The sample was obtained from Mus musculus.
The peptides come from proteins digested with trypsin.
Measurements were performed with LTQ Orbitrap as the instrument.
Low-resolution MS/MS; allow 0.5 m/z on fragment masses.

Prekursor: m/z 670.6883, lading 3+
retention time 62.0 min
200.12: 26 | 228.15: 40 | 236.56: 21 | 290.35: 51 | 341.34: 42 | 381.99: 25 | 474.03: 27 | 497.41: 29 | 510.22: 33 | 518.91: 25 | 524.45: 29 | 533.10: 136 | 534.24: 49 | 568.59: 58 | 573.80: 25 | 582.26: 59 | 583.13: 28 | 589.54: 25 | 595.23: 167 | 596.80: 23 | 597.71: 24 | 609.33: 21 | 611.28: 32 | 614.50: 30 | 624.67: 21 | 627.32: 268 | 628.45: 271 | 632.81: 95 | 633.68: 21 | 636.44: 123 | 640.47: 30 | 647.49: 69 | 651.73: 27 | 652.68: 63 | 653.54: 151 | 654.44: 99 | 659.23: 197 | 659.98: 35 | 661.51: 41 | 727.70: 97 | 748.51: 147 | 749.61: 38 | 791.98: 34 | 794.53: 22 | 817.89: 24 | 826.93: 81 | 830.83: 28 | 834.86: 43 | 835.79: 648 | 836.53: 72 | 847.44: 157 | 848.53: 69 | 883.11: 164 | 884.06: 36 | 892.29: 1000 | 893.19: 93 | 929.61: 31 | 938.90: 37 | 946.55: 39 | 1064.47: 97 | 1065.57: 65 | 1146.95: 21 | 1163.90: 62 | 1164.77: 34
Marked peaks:
y2 290.35
y5 647.49
y6 748.51
y7 847.44
y8 946.55
y8(2+) 474.03
y11(2+) 659.23
y12(2+) 727.70
y13(2+) 791.98
y14(2+) 835.79
y15(2+) 892.29
y16(3+) 632.81
b2 228.15
b3 341.34
b9 1064.47
b9(2+) 533.10
b10 1163.90
y15-H2O(2+) 883.11
y6 M+1 749.61
y7 M+1 848.53
b9 M+1 1065.57
b10 M+1 1164.77
Proposed peptides:
1) NLLSEHEQLVVTLEDHK(+6.02)	0.99
Cleavages seen: 11 of 16
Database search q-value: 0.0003
Species: Mus musculus
Observed mass: 2009.043 Da